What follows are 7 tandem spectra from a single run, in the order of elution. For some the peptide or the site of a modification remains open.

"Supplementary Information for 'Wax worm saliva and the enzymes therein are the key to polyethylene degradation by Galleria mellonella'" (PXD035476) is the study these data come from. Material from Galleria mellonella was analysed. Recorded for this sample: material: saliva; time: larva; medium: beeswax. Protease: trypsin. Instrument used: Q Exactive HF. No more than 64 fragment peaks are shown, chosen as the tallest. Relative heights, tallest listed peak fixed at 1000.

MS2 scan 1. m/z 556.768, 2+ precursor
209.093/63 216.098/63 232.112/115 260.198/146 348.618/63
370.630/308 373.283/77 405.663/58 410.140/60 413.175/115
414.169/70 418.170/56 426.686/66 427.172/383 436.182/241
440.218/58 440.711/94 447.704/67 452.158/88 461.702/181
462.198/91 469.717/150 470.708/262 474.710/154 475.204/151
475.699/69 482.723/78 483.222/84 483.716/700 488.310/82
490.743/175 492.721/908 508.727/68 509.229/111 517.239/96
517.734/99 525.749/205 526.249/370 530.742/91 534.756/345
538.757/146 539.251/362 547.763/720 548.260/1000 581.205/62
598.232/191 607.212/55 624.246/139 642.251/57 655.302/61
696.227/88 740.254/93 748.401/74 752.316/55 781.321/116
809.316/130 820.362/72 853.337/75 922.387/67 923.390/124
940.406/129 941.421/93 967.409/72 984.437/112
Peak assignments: 216.098 = b2 | 260.198 = y2 | 370.630 = b6^2+ | 373.283 = y3 | 418.170 = b7-H2O^2+ | 427.172 = b7^2+ | 440.711 = y7-NH3^2+ | 474.710 = b8-H2O^2+ | 475.204 = b8-NH3^2+ | 483.716 = b8^2+ | 490.743 = y8-H2O^2+ | 509.229 = y4-NH3 | 547.763 = p-H2O^2+ | 548.260 = p-NH3^2+ | 655.302 = y5 | 740.254 = b6 | 853.337 = b7
Suggested sequence: NTNKEDLLK + a calcium ion in place of two protons (+37.947 Da) (site open) (90%)

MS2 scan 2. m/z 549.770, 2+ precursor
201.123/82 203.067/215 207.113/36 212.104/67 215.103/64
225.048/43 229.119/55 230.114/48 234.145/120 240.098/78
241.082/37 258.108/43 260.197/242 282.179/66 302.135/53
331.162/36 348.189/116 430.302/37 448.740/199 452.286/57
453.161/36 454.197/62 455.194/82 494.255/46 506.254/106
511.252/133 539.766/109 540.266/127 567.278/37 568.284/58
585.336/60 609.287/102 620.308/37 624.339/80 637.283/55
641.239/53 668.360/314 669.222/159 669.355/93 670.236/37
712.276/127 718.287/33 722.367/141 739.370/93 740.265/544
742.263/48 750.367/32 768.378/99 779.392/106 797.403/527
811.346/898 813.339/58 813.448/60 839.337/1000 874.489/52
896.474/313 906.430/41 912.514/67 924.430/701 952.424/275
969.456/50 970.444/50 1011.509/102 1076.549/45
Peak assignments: 201.123 = internal VE-CO | 203.067 = b2 | 215.103 = internal DV | 229.119 = internal VE | 260.197 = y2 | 302.135 = b3 | 430.302 = y4 | 448.740 = y8^2+ | 506.254 = y9^2+ | 668.360 = y6 | 712.276 = a7 | 740.265 = b7 | 779.392 = y7-H2O | 797.403 = y7 | 811.346 = a8 | 839.337 = b8 | 896.474 = y8 | 924.430 = a9 | 952.424 = b9
Suggested sequence: SDVESEAVIK + a sodium ion in place of a proton (+21.982 Da) (site open) (90%)

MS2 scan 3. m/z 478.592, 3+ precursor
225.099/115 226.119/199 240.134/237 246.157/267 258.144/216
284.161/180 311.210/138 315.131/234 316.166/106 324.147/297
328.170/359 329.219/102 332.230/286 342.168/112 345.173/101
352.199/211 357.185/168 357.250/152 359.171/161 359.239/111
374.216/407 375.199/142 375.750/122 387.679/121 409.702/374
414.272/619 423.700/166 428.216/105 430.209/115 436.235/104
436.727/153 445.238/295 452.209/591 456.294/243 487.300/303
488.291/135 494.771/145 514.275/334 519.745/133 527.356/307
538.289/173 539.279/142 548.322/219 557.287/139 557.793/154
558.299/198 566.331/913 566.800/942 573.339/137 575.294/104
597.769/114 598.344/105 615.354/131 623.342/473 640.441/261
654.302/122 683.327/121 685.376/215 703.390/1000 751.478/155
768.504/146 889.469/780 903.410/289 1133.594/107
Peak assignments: 225.099 = internal HS | 240.134 = internal LGS-H2O | 258.144 = internal LGS | 284.161 = b3-H2O | 324.147 = internal WH | 332.230 = y2 | 352.199 = y5^2+ | 428.216 = b5-H2O | 430.209 = internal GSVW | 436.235 = y6-H2O^2+ | 436.727 = y6-NH3^2+ | 445.238 = y6^2+ | 494.771 = y7^2+ | 538.289 = y8^2+ | 548.322 = y4-H2O | 557.287 = internal HSFK(+57.02) | 557.793 = y9-H2O^2+ | 558.299 = y9-H2O^2+ isotope | 566.331 = y4 | 566.800 = y9^2+ | 623.342 = y10^2+ | 685.376 = y5-H2O | 703.390 = y5 | 889.469 = y6
Suggested sequence: STLGSVWHSFK(+57.02)K (65%); alternatively STLGSVWHSFKK(+57.02) (10%)
These differ only in where the modification sits.

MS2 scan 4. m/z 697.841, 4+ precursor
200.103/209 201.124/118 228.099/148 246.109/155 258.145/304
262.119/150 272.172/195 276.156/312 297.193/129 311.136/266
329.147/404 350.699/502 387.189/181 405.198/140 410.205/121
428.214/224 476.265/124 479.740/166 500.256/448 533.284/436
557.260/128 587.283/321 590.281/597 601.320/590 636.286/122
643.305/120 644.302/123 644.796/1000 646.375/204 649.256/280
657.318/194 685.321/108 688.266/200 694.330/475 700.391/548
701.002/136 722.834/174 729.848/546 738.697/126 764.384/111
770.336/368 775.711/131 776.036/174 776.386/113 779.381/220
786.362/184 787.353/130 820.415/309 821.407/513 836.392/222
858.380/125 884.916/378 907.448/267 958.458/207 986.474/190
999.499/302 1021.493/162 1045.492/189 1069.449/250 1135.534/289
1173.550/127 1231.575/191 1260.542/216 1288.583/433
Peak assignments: 201.124 = internal TV | 228.099 = b3-H2O | 246.109 = b3 | 258.145 = y2-H2O | 276.156 = y2 | 329.147 = b4-H2O | 387.189 = y3-H2O | 405.198 = y3 | 428.214 = b5-H2O | 479.740 = y8^2+ | 557.260 = b6-H2O | 587.283 = y11^2+ | 601.320 = y5 | 636.286 = y12-NH3^2+ | 644.796 = y12^2+ | 657.318 = b13-NH3^2+ | 685.321 = y13-H2O^2+ | 694.330 = y13^2+ | 701.002 = y20^3+ | 729.848 = y14^2+ | 738.697 = y21^3+ | 764.384 = y6 | 779.381 = y15^2+ | 821.407 = y7 | 958.458 = y8 | 1045.492 = y9 | 1173.550 = y11 | 1231.575 = b12 | 1288.583 = y12
Suggested sequence: SGTTVELKDN(+0.98)GQVAVN(+0.98)GASHGYPVEEK (90%); alternatively SGTTVELKDNGQ(+0.98)VAVN(+0.98)GASHGYPVEEK (5%)
These differ only in where the modification sits.
Matched intensity: 48%
Bond coverage: 15 of 26

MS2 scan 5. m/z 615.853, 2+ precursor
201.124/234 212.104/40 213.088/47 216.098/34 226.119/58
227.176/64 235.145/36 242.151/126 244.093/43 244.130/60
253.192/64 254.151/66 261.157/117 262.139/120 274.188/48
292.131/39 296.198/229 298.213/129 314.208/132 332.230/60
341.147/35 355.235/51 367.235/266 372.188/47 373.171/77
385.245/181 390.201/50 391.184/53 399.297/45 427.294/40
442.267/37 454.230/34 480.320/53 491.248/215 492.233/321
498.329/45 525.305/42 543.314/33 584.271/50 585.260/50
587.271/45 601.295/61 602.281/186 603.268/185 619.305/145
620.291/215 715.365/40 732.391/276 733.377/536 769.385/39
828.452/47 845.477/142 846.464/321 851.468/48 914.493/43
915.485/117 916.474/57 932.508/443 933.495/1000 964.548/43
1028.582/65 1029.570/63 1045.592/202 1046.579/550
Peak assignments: 201.124 = internal IS | 227.176 = internal II | 242.151 = internal LQ | 244.130 = y2-H2O | 262.139 = y2 | 296.198 = internal IIS-H2O | 298.213 = b3 | 314.208 = internal IIS | 355.235 = internal LLQ | 367.235 = b4-H2O | 373.171 = y3-H2O | 385.245 = b4 | 391.184 = y3 | 427.294 = internal IISL | 442.267 = internal SLLQ | 480.320 = b5-H2O | 492.233 = y4 | 498.329 = b5 | 602.281 = y5-H2O | 603.268 = y5-NH3 | 620.291 = y5 | 715.365 = y6-H2O | 733.377 = y6 | 828.452 = y7-H2O | 846.464 = y7 | 915.485 = y8-H2O | 916.474 = y8-NH3 | 933.495 = y8 | 1028.582 = y9-H2O | 1046.579 = y9
Suggested sequence: AIISLLQTEN(+0.98)K (50%); alternatively AIISLLQ(+0.98)TENK (20%)
These differ only in where the modification sits.

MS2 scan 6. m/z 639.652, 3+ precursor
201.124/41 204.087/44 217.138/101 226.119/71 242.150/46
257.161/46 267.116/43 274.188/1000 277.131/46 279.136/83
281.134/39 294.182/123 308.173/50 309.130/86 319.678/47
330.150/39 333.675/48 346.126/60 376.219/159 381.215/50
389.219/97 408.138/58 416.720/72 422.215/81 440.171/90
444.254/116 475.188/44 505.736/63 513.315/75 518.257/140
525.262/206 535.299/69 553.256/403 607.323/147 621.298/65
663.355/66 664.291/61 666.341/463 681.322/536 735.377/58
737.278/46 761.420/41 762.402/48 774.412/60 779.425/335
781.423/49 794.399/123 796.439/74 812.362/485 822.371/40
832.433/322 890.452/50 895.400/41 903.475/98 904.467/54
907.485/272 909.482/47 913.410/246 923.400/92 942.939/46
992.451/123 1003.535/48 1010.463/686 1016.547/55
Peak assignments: 226.119 = internal QP | 242.150 = internal LQ | 257.161 = y2-NH3 | 274.188 = y2 | 277.131 = b4^2+ | 330.150 = internal PTM | 333.675 = b5^2+ | 389.219 = y3 | 408.138 = internal YED | 505.736 = y8^2+ | 518.257 = y4 | 525.262 = a4 | 553.256 = b4 | 664.291 = y5-NH3 | 666.341 = b5 | 681.322 = y5 | 737.278 = internal PTMYED | 761.420 = b6-H2O | 762.402 = b6-NH3 | 779.425 = b6 | 812.362 = y6 | 890.452 = b7-NH3 | 895.400 = y7-H2O | 907.485 = b7 | 913.410 = y7 | 992.451 = y8-H2O | 1010.463 = y8
Suggested sequence: (+57.02)-LMNHILQPTMYEDVR (40%); alternatively LMNH(+57.02)ILQPTMYEDVR (25%); alternatively LM(+57.02)NHILQPTMYEDVR (10%)
These differ only in where the modification sits.

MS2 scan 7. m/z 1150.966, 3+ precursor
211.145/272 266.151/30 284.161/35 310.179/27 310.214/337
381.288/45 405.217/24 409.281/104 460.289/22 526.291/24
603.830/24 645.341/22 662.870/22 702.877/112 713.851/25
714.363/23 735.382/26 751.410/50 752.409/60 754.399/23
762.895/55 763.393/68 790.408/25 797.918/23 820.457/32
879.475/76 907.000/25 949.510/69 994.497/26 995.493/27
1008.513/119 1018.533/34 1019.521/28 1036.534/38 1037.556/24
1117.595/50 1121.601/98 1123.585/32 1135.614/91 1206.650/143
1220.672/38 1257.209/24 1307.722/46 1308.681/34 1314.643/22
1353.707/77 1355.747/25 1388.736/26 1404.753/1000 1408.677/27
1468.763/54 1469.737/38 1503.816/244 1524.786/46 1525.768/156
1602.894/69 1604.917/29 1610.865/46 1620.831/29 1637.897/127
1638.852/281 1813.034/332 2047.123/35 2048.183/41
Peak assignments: 211.145 = internal IP | 266.151 = internal VPS-H2O | 284.161 = internal VPS | 310.214 = internal PLV | 405.217 = internal SVAF | 409.281 = internal PLVV | 460.289 = y4 | 526.291 = internal PSVLE | 603.830 = b12^2+ | 645.341 = y11-H2O^2+ | 702.877 = y12^2+ | 751.410 = y6 | 752.409 = y13^2+ | 763.393 = b15^2+ | 820.457 = b8 | 879.475 = y7 | 949.510 = b9 | 1008.513 = y8 | 1018.533 = b10-H2O | 1019.521 = b10-NH3 | 1036.534 = b10 | 1117.595 = b11-H2O | 1121.601 = y9 | 1135.614 = b11 | 1206.650 = b12 | 1220.672 = y10 | 1353.707 = b13 | 1404.753 = y12 | 1468.763 = b14 | 1503.816 = y13 | 1525.768 = b15 | 1602.894 = y14 | 1610.865 = y30-H2O^2+ | 1620.831 = b16-H2O | 1638.852 = b16 | 1813.034 = y16 | 2047.123 = b20
Suggested sequence: VLGNSLVHESVAFN(+0.98)GIPLVVPSVLEQYQTALR (95%)
Matched intensity: 83%
Bond coverage: 18 of 31